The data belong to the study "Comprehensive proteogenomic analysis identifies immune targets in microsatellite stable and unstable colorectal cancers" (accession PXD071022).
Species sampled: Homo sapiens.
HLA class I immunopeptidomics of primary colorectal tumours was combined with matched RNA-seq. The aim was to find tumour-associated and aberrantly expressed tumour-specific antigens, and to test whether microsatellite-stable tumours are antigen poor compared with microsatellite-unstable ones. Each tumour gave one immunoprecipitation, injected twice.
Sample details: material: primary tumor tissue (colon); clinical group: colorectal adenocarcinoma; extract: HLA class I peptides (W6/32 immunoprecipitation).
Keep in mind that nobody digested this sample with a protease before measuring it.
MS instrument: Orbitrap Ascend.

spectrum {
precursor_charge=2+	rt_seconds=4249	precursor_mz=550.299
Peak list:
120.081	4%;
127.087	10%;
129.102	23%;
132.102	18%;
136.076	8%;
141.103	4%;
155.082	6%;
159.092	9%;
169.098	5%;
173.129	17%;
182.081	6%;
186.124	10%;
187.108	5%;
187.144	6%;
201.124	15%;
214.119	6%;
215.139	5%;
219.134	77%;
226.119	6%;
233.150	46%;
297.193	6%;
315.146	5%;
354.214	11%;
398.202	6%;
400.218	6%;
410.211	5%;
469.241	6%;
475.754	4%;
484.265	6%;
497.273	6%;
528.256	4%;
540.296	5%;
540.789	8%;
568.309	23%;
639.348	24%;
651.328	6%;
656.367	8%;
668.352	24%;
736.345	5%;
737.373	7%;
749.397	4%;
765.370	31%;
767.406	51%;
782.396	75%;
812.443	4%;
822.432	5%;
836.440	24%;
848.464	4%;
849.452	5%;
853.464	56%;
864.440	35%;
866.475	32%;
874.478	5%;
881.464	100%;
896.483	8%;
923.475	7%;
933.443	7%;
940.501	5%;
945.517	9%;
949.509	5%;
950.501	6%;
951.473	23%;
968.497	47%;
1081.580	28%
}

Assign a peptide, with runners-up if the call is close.
GPAKWQNVSL 0.99

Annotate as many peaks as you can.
{"y1": 132.102, "y2": 219.134, "y7": 874.478, "y8": 945.517, "b2": 155.082, "b3": 226.119, "b4": 354.214, "b5": 540.296, "b6": 668.352, "b7": 782.396, "b8": 881.464, "b9": 968.497, "y2-H2O": 201.124, "b6-NH3": 651.328, "b7-NH3": 765.370, "b8-NH3": 864.440, "b9-NH3": 951.473, "a2": 127.087, "a8": 853.464, "a9": 940.501, "NV-CO internal": 186.124, "VS internal": 187.108, "NV internal": 214.119, "PAK internal": 297.193, "WQ internal": 315.146, "WQNV internal": 528.256, "imm(W)": 159.092}
Apparently also in the isolation window: APATQVAQVTL/2 at m/z 549.81, with b2 169.098, y2 233.150, b5 469.241, b6 568.309, b7 639.348, b8 767.406, b9 866.475